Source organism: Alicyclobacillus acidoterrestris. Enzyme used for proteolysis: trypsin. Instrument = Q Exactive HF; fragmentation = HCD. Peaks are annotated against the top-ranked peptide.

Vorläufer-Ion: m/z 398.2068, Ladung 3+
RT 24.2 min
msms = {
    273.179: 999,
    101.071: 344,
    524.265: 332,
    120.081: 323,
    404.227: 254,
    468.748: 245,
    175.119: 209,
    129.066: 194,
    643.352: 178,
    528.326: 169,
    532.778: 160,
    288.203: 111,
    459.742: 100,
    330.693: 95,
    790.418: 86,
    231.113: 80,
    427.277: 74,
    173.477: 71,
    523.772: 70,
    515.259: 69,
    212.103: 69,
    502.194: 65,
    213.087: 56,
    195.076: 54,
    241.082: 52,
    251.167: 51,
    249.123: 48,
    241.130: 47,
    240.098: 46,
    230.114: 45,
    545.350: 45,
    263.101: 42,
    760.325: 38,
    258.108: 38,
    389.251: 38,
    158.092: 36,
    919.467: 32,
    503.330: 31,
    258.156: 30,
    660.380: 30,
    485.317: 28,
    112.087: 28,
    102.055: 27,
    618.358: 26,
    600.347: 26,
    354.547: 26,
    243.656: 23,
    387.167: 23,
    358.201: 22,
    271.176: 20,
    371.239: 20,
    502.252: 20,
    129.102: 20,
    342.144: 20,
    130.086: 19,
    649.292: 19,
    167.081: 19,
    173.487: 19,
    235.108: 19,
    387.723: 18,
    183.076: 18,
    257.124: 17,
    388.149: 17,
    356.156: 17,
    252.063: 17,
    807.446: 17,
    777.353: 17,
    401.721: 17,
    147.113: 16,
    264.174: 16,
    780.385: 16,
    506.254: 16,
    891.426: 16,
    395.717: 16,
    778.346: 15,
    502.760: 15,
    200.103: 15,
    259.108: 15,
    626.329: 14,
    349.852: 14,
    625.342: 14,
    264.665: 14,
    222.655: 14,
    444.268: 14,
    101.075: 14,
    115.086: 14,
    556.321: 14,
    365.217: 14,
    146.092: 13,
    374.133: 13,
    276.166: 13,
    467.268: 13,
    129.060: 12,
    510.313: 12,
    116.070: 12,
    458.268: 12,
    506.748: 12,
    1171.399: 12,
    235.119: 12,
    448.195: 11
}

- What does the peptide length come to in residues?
  Number of residues: 10.

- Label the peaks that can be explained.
  175.119 = y1, 288.203 = y2, 222.655 = y3^2+, 545.350 = y4, 273.179 = y4^2+, 660.380 = y5, 330.693 = y5^2+, 807.446 = y6, 404.227 = y6^2+, 468.748 = y7^2+, 532.778 = y8^2+, 129.066 = b2, 257.124 = b3, 158.092 = y1-NH3, 271.176 = y2-NH3, 427.277 = y3-NH3, 528.326 = y4-NH3, 264.174 = y4-H2O^2+, 264.665 = y4-NH3^2+, 643.352 = y5-NH3, 790.418 = y6-NH3, 395.717 = y6-NH3^2+, 919.467 = y7-NH3, 459.742 = y7-H2O^2+, 523.772 = y8-H2O^2+, 524.265 = y8-NH3^2+, 240.098 = b3-NH3, 101.071 = a2, 200.103 = internal AQ, 230.114 = internal QE-CO, 235.108 = internal FD-CO, 258.108 = internal QE, 258.156 = internal TR, 263.101 = internal FD, 371.239 = internal TRI, 102.055 = imm(E), 112.087 = imm(R-NH3), 120.081 = imm(F)

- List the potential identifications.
  1. GAQEFDTRIR | 0.99

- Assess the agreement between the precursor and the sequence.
  The theoretical value, m/z 398.2072, yields a relative error of -0.9 ppm.